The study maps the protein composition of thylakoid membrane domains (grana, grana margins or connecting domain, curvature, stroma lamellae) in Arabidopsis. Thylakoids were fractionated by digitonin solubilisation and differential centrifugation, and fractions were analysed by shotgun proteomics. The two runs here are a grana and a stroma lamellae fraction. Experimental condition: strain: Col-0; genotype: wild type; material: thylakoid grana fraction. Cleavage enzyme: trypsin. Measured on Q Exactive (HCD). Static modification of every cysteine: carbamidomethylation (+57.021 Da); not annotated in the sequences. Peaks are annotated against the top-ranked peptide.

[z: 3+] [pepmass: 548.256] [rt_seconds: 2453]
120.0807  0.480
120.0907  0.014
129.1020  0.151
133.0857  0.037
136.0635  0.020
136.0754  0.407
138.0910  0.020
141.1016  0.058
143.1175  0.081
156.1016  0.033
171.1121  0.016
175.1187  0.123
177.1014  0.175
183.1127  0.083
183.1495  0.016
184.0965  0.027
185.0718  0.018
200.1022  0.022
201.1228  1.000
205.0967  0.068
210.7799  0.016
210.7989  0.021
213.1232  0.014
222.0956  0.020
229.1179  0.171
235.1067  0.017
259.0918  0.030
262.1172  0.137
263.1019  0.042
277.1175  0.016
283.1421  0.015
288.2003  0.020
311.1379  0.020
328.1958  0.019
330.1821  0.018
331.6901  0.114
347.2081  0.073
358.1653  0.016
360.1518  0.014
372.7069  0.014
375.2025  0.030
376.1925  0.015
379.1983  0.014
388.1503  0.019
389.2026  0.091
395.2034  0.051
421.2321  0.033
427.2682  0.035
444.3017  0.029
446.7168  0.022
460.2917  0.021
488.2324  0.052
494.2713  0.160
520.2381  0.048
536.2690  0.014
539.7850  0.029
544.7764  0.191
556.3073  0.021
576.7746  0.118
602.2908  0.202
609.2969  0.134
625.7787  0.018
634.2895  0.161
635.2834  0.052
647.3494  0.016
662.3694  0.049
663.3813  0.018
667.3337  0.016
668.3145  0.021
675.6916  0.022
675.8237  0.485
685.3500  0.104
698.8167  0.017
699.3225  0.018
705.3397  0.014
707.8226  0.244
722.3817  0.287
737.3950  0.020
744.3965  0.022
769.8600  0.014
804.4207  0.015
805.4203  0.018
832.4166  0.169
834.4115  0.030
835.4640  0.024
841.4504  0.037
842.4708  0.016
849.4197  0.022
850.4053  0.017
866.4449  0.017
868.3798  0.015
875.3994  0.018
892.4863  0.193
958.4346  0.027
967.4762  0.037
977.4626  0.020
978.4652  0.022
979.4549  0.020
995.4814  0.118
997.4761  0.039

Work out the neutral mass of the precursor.
1641.746 Da, obtained as 3 × (m/z − 1.00728).

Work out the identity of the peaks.
175.1187	y1+ +R
444.3017	y3+ +LR
662.3694	y4+ +W[Dioxidation]
331.6901	y4++
389.2026	y5++ +D
446.7168	y6++ +D
520.2381	y7++ +M[Oxidation]
576.7746	y8++ +I
634.2895	y9++ +D
707.8226	y10++ +F
229.1179	b2+ +DL
875.3994	y6-NH3+
488.2324	y7-CH4SO++
544.7764	y8-CH4SO++
602.2908	y9-CH4SO++
625.7787	y9-NH3++
675.8237	y10-CH4SO++
698.8167	y10-H2O++
201.1228	a2+
120.0807	immonium F
699.3225	y10-H2O++ isotope

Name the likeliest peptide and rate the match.
DLFDIM[Oxidation]DDW[Dioxidation]LRR 0.90

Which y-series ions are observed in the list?
y1, y3, y4, y5, y6, y7, y8, y9 and y10.

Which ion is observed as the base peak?
That peak, m/z 201.1228, is a2+: the first 2 residues (DL), charge 1+, minus CO.

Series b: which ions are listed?
b2.

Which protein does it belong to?
Photosystem II D2 protein (psbD, P56761), residues 14 to 25.